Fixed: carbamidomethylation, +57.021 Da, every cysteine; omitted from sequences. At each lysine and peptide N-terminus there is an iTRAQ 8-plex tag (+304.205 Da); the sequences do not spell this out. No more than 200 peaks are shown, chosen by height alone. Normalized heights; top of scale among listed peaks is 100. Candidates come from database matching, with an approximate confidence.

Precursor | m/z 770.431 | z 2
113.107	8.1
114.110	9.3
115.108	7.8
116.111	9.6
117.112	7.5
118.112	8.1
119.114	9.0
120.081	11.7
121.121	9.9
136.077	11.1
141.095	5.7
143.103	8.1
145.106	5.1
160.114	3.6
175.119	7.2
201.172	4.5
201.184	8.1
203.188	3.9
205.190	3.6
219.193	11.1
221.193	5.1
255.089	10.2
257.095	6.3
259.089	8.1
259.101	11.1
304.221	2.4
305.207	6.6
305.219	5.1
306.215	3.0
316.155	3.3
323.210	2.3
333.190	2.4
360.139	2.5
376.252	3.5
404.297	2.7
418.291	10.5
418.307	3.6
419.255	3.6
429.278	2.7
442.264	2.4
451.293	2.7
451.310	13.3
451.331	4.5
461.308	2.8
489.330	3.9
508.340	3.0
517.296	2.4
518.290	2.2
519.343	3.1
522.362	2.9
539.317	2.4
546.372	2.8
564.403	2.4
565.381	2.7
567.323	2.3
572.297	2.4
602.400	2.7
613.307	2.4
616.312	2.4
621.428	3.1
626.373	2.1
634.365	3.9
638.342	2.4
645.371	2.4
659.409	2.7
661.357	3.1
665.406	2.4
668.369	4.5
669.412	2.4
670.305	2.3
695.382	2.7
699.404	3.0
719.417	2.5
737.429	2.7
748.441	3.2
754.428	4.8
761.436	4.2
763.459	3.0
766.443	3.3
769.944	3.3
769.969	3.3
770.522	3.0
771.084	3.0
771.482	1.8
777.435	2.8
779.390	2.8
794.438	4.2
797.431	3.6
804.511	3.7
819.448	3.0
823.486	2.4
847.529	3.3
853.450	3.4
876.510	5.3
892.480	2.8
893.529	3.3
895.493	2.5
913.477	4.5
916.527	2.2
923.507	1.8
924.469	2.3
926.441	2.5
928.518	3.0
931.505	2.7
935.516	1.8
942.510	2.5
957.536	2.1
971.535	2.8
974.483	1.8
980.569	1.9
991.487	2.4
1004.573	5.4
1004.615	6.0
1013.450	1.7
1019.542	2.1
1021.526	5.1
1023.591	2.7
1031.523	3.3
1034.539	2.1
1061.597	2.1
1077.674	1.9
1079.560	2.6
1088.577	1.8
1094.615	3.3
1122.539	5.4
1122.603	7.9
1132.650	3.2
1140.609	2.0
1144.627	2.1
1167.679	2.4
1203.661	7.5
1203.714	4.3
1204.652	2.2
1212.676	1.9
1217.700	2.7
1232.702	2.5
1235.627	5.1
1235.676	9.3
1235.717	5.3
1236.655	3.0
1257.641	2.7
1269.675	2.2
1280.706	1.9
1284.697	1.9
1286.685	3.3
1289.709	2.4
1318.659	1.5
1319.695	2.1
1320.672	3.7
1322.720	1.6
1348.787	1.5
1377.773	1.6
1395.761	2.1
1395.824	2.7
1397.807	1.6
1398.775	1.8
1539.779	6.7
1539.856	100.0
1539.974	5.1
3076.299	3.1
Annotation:
175.119: y(1)
333.190: y(3)
763.459: y(7)
892.480: y(8)
1021.526: y(9)
1122.603: y(10)
418.291: b(1)
519.343: b(2)
777.435: b(4)
876.510: b(5)
1094.615: b(7)
761.436: precursor-H2O^2
113.107: tag reporter
114.110: tag reporter
115.108: tag reporter
116.111: tag reporter
117.112: tag reporter
118.112: tag reporter
119.114: tag reporter
121.121: tag reporter
Peptide matches:
1. LTEEVFAITGR (0.90)
Formula: C62[13C]7H114N17[15N]O21
Calculated monoisotopic mass: 1538.8611 Da
Backbone bonds with an ion: 8 of 10
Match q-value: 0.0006
Neutral mass: 1538.847 Da

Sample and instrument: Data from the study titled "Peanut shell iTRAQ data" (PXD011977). This one is from Arachis hypogaea. The sample: run type: fraction series; material: shell; extract: high-pH reversed-phase peptide fraction; itraq channels: mixed treatment conditions. Cleaved with trypsin. Acquisition instrument: TripleTOF 5600.